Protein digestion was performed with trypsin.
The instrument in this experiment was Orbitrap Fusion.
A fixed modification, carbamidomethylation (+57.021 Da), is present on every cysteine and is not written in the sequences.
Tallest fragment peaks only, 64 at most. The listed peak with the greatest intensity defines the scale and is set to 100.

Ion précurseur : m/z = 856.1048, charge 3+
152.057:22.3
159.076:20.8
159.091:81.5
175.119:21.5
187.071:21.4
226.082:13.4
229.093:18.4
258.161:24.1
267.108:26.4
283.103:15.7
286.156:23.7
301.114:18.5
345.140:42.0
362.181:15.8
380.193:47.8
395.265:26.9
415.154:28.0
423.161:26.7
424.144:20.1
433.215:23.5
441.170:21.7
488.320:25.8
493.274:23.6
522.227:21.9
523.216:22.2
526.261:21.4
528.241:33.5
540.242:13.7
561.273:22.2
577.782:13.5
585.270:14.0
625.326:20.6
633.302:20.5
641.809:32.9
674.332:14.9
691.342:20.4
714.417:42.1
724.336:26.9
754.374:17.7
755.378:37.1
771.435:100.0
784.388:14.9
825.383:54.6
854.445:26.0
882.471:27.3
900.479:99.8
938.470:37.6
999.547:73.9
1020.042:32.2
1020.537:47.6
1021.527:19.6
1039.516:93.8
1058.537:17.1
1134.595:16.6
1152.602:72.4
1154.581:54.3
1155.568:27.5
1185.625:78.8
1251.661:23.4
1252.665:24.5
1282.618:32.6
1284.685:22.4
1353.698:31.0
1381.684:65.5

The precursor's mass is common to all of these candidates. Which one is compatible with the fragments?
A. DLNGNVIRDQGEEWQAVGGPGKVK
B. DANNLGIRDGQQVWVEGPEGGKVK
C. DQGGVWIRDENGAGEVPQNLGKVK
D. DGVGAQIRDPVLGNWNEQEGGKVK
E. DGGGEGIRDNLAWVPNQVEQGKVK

The answer is B, DANNLGIRDGQQVWVEGPEGGKVK.

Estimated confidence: 0.99
Labelled peaks: 488.32 -> y5 | 714.42 -> y7 | 771.44 -> y8 | 900.48 -> y9 | 999.55 -> y10 | 1185.63 -> y11 | 1284.69 -> y12 | 1020.04 -> y19(2+) | 187.07 -> b2 | 301.11 -> b3 | 415.15 -> b4 | 528.24 -> b5 | 585.27 -> b6 | 854.45 -> b8 | 577.78 -> b11(2+) | 1282.62 -> b12 | 641.81 -> b12(2+) | 1381.68 -> b13 | 691.34 -> b13(2+) | 784.39 -> b14(2+) | 882.47 -> y9-H2O | 283.10 -> b3-H2O | 633.30 -> b12-NH3(2+) | 159.08 -> a2 | 229.09 -> internal NN | 258.16 -> internal VW-CO | 286.16 -> internal VW | 159.09 -> imm(W) | 1020.54 -> y19(2+) iso1
Looks chimeric with: ENGGTVLTLTYQGSNR [z=2] - 175.12 -> y1 | 433.22 -> y4 | 561.27 -> y5 | 724.34 -> y6 | 825.38 -> y7 | 938.47 -> y8 | 1039.52 -> y9 | 1152.60 -> y10 | 1251.66 -> y11